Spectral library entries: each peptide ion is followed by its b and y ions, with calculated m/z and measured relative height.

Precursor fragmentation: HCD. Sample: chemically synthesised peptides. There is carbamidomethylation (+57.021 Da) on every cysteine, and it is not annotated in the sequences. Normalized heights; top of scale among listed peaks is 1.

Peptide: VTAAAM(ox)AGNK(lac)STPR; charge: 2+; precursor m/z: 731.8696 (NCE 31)
picco 272.172 int. 1.00 [y2]
picco 902.469 int. 0.97 [y8]
picco 831.432 int. 0.92 [y7]
picco 1049.504 int. 0.56 [y9]
picco 1120.542 int. 0.49 [y10]
picco 460.251 int. 0.31 [y4]
picco 343.198 int. 0.30 [b4]
picco 1191.567 int. 0.23 [b12]
picco 1191.579 int. 0.23 [y11]
picco 201.123 int. 0.22 [b2]
picco 660.367 int. 0.17 [y5]
picco 373.219 int. 0.17 [y3]
picco 1262.616 int. 0.16 [y12]
picco 774.410 int. 0.16 [y6]
picco 175.119 int. 0.13 [y1]
picco 561.270 int. 0.12 [b6]
picco 414.235 int. 0.12 [b5]
picco 560.774 int. 0.12 [y10++]
picco 525.256 int. 0.10 [y9++]
picco 631.812 int. 0.08 [y12++]
picco 632.307 int. 0.07 [b7]
picco 1003.488 int. 0.05 [b10]
picco 596.287 int. 0.04 [b12++]
picco 596.293 int. 0.04 [y11++]
picco 803.372 int. 0.03 [b9]
picco 451.738 int. 0.01 [y8++]
picco 682.335 int. 0.01 [y13++]
picco 1090.520 int. 0.01 [b11]

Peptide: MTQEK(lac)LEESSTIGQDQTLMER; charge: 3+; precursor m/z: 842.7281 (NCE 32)
picco 175.119 int. 1.00 [y1]
picco 1077.499 int. 0.66 [y9]
picco 892.419 int. 0.30 [y7]
picco 1020.478 int. 0.21 [y8]
picco 435.202 int. 0.16 [y3]
picco 803.397 int. 0.16 [b6]
picco 649.334 int. 0.14 [y5]
picco 777.392 int. 0.14 [y6]
picco 1061.482 int. 0.13 [b8]
picco 548.286 int. 0.11 [y4]
picco 531.245 int. 0.09 [b8++]
picco 690.313 int. 0.09 [b5]
picco 1190.583 int. 0.09 [y10]
picco 932.439 int. 0.09 [b7]
picco 1148.514 int. 0.08 [b9]
picco 466.723 int. 0.07 [b7++]
picco 304.162 int. 0.06 [y2]
picco 574.761 int. 0.05 [b9++]
picco 490.197 int. 0.05 [b4]
picco 725.343 int. 0.05 [b12++]
picco 875.396 int. 0.04 [b15++]
picco 361.154 int. 0.04 [b3]
picco 539.253 int. 0.04 [y9++]
picco 595.795 int. 0.04 [y10++]
picco 233.095 int. 0.03 [b2]
picco 345.660 int. 0.02 [b5++]
picco 989.949 int. 0.02 [b17++]
picco 389.200 int. 0.02 [y6++]
picco 510.743 int. 0.02 [y8++]
picco 733.351 int. 0.01 [y13++]
picco 1291.631 int. 0.01 [y11]
picco 402.202 int. 0.01 [b6++]
picco 1235.546 int. 0.01 [b10]
picco 1083.515 int. 0.01 [y18++]
picco 1594.738 int. 0.01 [y14]

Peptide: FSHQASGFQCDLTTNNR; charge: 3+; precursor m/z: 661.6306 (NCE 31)
picco 605.300 int. 1.00 [y5]
picco 504.252 int. 0.51 [y4]
picco 993.442 int. 0.40 [y8]
picco 833.411 int. 0.36 [y7]
picco 862.384 int. 0.31 [b8]
picco 175.119 int. 0.18 [y1]
picco 715.316 int. 0.17 [b7]
picco 990.443 int. 0.17 [b9]
picco 571.262 int. 0.15 [b5]
picco 403.205 int. 0.12 [y3]
picco 500.225 int. 0.12 [b4]
picco 561.254 int. 0.10 [y9++]
picco 495.725 int. 0.10 [b9++]
picco 658.294 int. 0.09 [b6]
picco 372.167 int. 0.08 [b3]
picco 806.363 int. 0.08 [y14++]
picco 633.254 int. 0.08 [b11++]
picco 289.162 int. 0.07 [y2]
picco 431.696 int. 0.07 [b8++]
picco 358.162 int. 0.06 [b7++]
picco 497.225 int. 0.05 [y8++]
picco 1265.500 int. 0.05 [b11]
picco 235.108 int. 0.03 [b2]
picco 575.740 int. 0.03 [b10++]
picco 1121.500 int. 0.02 [y9]
picco 1150.474 int. 0.02 [b10]
picco 742.333 int. 0.01 [y13++]
picco 689.796 int. 0.01 [b12++]
picco 663.299 int. 0.01 [y11++]
picco 252.630 int. 0.01 [y4++]
picco 1378.584 int. 0.01 [b12]
picco 359.696 int. 0.01 [y6++]
picco 1325.590 int. 0.01 [y11]
picco 740.320 int. 0.01 [b13++]

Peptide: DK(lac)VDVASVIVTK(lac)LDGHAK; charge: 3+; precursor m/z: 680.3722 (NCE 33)
picco 316.150 int. 1.00 [b2]
picco 941.505 int. 0.97 [y8]
picco 1040.573 int. 0.81 [y9]
picco 1153.658 int. 0.63 [y10]
picco 640.341 int. 0.44 [y6]
picco 412.230 int. 0.40 [y4]
picco 840.457 int. 0.37 [y7]
picco 315.161 int. 0.35 [b5++]
picco 527.257 int. 0.31 [y5]
picco 415.219 int. 0.26 [b3]
picco 1339.758 int. 0.20 [y12]
picco 629.314 int. 0.14 [b5]
picco 1252.726 int. 0.13 [y11]
picco 147.113 int. 0.11 [y1]
picco 700.351 int. 0.11 [b6]
picco 530.246 int. 0.09 [b4]
picco 787.383 int. 0.09 [b7]
picco 420.732 int. 0.07 [y7++]
picco 471.256 int. 0.07 [y8++]
picco 520.790 int. 0.07 [y9++]
picco 1410.795 int. 0.06 [y13]
picco 218.150 int. 0.06 [y2]
picco 670.383 int. 0.05 [y12++]

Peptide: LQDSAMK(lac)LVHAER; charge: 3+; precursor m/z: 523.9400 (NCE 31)
picco 512.258 int. 1.00 [y4]
picco 724.410 int. 0.97 [y6]
picco 664.835 int. 0.88 [y11++]
picco 611.326 int. 0.83 [y5]
picco 175.119 int. 0.74 [y1]
picco 242.150 int. 0.62 [b2]
picco 480.247 int. 0.49 [b8++]
picco 607.322 int. 0.44 [y10++]
picco 528.287 int. 0.43 [y8++]
picco 924.526 int. 0.43 [y7]
picco 375.199 int. 0.38 [y3]
picco 462.767 int. 0.30 [y7++]
picco 563.805 int. 0.26 [y9++]
picco 304.162 int. 0.22 [y2]
picco 1055.567 int. 0.14 [y8]
picco 728.864 int. 0.12 [y12++]
picco 529.781 int. 0.09 [b9++]
picco 357.177 int. 0.09 [b3]
picco 1058.555 int. 0.06 [b9]
picco 1126.604 int. 0.06 [y9]
picco 256.632 int. 0.03 [y4++]
picco 423.705 int. 0.02 [b7++]
picco 959.487 int. 0.01 [b8]
picco 1328.663 int. 0.01 [y11]

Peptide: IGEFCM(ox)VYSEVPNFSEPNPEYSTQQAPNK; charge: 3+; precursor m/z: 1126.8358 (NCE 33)
picco 1138.527 int. 1.00 [y20++]
picco 1262.601 int. 0.50 [y11]
picco 358.208 int. 0.38 [y3]
picco 147.113 int. 0.36 [y1]
picco 1263.575 int. 0.35 [y22++]
picco 1473.697 int. 0.27 [y13]
picco 1036.506 int. 0.27 [y9]
picco 1165.548 int. 0.20 [y10]
picco 786.410 int. 0.17 [y7]
picco 171.113 int. 0.17 [b2]
picco 429.246 int. 0.15 [y4]

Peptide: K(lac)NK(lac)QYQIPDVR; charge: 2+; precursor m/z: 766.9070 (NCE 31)
picco 274.187 int. 1.00 [y2]
picco 175.119 int. 0.81 [y1]
picco 486.267 int. 0.62 [y4]
picco 515.282 int. 0.37 [b3]
picco 315.166 int. 0.36 [b2]
picco 890.473 int. 0.23 [y7]
picco 1018.532 int. 0.20 [y8]
picco 599.351 int. 0.18 [y5]
picco 727.410 int. 0.17 [y6]
picco 643.341 int. 0.13 [b4]
picco 1218.648 int. 0.12 [y9]
picco 1332.691 int. 0.09 [y10]
picco 806.404 int. 0.07 [b5]
picco 1358.695 int. 0.05 [b10]
picco 630.317 int. 0.03 [b9++]
picco 1047.547 int. 0.02 [b7]

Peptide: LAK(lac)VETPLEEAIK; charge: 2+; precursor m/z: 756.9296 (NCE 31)
picco 385.245 int. 1.00 [b3]
picco 1128.615 int. 0.72 [y10]
picco 1029.546 int. 0.58 [y9]
picco 799.456 int. 0.35 [y7]
picco 147.113 int. 0.14 [y1]
picco 185.128 int. 0.13 [b2]
picco 400.232 int. 0.12 [y7++]
picco 460.277 int. 0.12 [y4]
picco 900.504 int. 0.11 [y8]
picco 331.234 int. 0.10 [y3]
picco 260.197 int. 0.08 [y2]
picco 484.313 int. 0.08 [b4]
picco 714.403 int. 0.07 [b6]
picco 1328.731 int. 0.06 [y11]
picco 589.319 int. 0.06 [y5]
picco 613.356 int. 0.06 [b5]
picco 702.403 int. 0.03 [y6]
picco 1399.768 int. 0.02 [y12]
picco 406.232 int. 0.01 [b7++]
picco 515.277 int. 0.01 [y9++]
picco 664.869 int. 0.01 [y11++]
picco 811.456 int. 0.01 [b7]
picco 924.540 int. 0.01 [b8]